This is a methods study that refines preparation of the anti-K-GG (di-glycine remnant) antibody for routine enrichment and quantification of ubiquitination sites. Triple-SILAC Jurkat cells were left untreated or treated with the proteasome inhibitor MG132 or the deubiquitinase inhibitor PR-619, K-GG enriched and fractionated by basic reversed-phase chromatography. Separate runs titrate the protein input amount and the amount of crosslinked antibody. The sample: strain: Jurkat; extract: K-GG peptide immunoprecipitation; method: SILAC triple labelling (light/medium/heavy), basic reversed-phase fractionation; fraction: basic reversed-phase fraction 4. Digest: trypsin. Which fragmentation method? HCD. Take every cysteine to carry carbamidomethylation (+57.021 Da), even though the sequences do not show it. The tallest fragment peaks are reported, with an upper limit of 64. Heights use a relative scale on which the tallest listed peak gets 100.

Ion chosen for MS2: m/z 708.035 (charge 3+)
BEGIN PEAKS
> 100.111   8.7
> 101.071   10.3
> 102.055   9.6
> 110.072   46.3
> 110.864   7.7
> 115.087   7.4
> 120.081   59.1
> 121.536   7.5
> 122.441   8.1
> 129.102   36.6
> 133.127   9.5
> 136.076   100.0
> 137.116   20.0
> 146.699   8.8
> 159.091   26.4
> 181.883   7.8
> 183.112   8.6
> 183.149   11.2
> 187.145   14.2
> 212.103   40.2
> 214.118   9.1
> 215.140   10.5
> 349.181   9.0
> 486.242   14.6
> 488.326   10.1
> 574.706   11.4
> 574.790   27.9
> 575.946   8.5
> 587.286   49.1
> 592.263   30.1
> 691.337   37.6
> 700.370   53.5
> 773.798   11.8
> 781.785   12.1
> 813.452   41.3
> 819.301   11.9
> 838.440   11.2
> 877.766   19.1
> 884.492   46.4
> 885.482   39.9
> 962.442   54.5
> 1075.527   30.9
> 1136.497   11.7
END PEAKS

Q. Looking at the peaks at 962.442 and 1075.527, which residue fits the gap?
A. A difference of 113.085 is observed; it matches leucine or isoleucine (L/I), residue mass 113.084.

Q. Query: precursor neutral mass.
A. 2121.083 Da, found by subtracting 1.00728 from the m/z and multiplying the difference by 3.

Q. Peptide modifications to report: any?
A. None.

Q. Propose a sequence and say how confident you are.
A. {"RCAGFVVGDLYALLTHSSR": "99%"}

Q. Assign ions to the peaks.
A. H immonium = 110.072 | F immonium = 120.081 | Y immonium = 136.076 | internal LT-CO = 187.145 | internal LT = 215.140 | y3+ = 349.181 | y4+ = 486.242 | y5+ = 587.286 | b5+ = 592.263 | b6+ = 691.337 | y6+ = 700.370 | y7+ = 813.452 | y8+ = 884.492 | b9+ = 962.442 | b10+ = 1075.527

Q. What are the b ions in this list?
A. b5, b6, b9 and b10.

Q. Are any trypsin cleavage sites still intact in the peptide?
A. Missed cleavage count: 1; located after R1.

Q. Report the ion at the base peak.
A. The m/z 136.076 peak is Y immonium, meaning the immonium ion of tyrosine.